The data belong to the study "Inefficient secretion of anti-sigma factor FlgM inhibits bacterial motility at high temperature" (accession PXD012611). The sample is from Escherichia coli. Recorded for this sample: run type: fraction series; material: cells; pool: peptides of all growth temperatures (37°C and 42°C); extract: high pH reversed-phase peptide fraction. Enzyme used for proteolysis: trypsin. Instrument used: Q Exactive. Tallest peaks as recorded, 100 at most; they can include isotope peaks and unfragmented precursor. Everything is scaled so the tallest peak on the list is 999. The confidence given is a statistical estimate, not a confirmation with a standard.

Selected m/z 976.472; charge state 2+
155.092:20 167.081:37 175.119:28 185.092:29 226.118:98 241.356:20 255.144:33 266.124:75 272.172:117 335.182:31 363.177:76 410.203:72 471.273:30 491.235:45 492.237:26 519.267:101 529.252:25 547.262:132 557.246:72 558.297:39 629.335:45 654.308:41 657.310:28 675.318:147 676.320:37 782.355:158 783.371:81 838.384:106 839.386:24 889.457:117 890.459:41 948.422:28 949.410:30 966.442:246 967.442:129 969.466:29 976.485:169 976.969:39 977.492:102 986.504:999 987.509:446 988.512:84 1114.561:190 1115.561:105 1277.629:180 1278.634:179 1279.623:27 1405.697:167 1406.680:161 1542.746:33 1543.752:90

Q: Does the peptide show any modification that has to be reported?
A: None.

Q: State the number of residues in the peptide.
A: Its length is 17 residues.

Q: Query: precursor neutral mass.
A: 1950.929 Da; that is (m/z − 1.00728) times 2.

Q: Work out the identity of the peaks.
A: {"175.119": "y1", "272.172": "y2", "471.273": "y4", "558.297": "y5", "629.335": "y6", "889.457": "y8", "986.504": "y9", "1114.561": "y10", "1277.629": "y11", "1405.697": "y12", "1542.746": "y13", "185.092": "b2", "410.203": "b4", "547.262": "b5", "675.318": "b6", "838.384": "b7", "966.442": "b8", "255.144": "y2-17", "167.081": "b2-18", "529.252": "b5-18", "657.310": "b6-18", "948.422": "b8-18", "949.410": "b8-17", "519.267": "a5", "226.118": "internal PQ", "266.124": "internal QH", "363.177": "internal PQH", "491.235": "internal PQHQ", "557.246": "internal QHQY", "782.355": "internal PQHQYQ", "492.237": "internal PQHQ M+1", "676.320": "b6 M+1", "839.386": "b7 M+1", "890.459": "y8 M+1", "967.442": "b8 M+1", "987.509": "y9 M+1", "988.512": "y9 M+2", "1115.561": "y10 M+1", "1278.634": "y11 M+1"}

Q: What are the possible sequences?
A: PSPQHQYQPPYASAQPR - 99%

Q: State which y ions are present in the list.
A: y1, y2, y4, y5, y6, y8, y9, y10, y11, y12 and y13.

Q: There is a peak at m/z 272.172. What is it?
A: The m/z 272.172 peak is y2, meaning the last 2 residues (PR), charge 1+.